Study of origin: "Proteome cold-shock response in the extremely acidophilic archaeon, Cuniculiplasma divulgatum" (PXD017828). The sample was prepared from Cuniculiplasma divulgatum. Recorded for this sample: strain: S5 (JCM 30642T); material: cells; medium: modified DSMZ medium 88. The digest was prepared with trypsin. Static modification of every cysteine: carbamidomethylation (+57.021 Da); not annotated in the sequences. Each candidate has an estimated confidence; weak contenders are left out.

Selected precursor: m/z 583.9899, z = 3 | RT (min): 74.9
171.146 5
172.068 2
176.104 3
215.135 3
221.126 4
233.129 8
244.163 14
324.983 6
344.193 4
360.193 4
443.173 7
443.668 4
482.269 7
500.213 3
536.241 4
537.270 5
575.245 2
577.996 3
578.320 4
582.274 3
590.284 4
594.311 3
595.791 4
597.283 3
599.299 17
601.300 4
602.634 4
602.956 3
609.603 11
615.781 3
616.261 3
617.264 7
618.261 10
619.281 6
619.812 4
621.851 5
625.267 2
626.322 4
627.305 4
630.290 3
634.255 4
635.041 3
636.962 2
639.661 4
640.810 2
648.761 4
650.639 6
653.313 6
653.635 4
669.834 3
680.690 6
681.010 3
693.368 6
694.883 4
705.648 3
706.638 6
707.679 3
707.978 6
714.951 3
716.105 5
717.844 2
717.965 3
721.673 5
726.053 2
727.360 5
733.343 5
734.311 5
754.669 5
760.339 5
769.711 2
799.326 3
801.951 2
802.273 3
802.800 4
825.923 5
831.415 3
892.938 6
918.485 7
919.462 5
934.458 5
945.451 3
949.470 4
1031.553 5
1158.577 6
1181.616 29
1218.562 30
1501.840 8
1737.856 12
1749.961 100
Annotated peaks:
ion	m/z
y4	482.269
y9	1031.553
y12++	694.883
y13	1501.840
y14++	801.951
y4-NH3++	233.129
b3-H2O	344.193
a2	221.126
parent-H2O+++	577.996
parent-NH3+++	578.320
parent	1749.961
Best match: FTLFPIISVSYPTHK
Est. probability: 90%
PTMs: none; Mass error: -1.3 ppm; Intensity explained: 27%; Bond coverage: 5 of 14; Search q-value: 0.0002; Order not shown by the fragments: F4-I6, I7-Y11, P12-K15